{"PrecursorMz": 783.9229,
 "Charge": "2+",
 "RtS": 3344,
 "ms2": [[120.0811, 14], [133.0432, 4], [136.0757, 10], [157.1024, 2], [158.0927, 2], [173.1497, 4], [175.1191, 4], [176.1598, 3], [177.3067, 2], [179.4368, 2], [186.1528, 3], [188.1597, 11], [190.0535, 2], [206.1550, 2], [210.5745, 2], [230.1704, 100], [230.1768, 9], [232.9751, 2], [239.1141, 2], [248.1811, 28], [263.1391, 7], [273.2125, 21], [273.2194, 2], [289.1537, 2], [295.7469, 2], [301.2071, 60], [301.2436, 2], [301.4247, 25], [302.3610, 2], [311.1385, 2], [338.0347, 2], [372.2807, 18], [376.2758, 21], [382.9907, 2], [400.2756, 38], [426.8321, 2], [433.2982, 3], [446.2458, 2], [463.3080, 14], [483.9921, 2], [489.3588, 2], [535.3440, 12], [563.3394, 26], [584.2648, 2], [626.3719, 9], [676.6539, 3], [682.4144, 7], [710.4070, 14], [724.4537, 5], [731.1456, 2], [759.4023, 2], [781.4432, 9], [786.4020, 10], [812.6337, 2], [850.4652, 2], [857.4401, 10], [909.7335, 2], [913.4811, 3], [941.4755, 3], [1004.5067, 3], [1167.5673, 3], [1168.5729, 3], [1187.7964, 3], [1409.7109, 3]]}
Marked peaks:
y1	376.2758
y2	463.3080
y3	626.3719
y4	786.4020
y5	857.4401
y6	1004.5067
y7	1167.5673
b1	301.2071
b2	400.2756
b3	563.3394
b4	710.4070
b5	781.4432
b6	941.4755
a1	273.2125
a2	372.2807
a3	535.3440
a4	682.4144
a6	913.4811
internal-VY	263.1391
internal-YF	311.1385
immonium F	120.0811
immonium C(cam)	133.0432
immonium Y	136.0757
cleaved tag	230.1704
y7 iso1	1168.5729
Best hit: (tmt)-AVYFAC(cam)YSK(tmt)
Probability: 99%
PTMs: a TMT 6/10/11-plex tag on the N-terminus, carbamidomethylation on C6 and a TMT 6/10/11-plex tag on K9
Molecular formula: C68[13C]8H113N13[15N]2O18S
Theoretical neutral mass: 1565.8318 Da
Protein: Solute carrier family 25 member 33 (Slc25a33, Q3TZX3)
Location: 106-114
Taxon: Mus musculus

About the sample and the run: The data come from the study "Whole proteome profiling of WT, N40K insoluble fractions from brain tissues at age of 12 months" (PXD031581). Organism(s): Mus musculus. Sample details: run type: fraction series; material: hippocampus; time: 12 months of age; extract: RIPA-insoluble fraction (8 M urea, 2% SDS); tmt mix: wild type and N40K transgenic; fraction: 33. Digestion protease: trypsin. How were the spectra acquired? On Q Exactive HF, using HCD.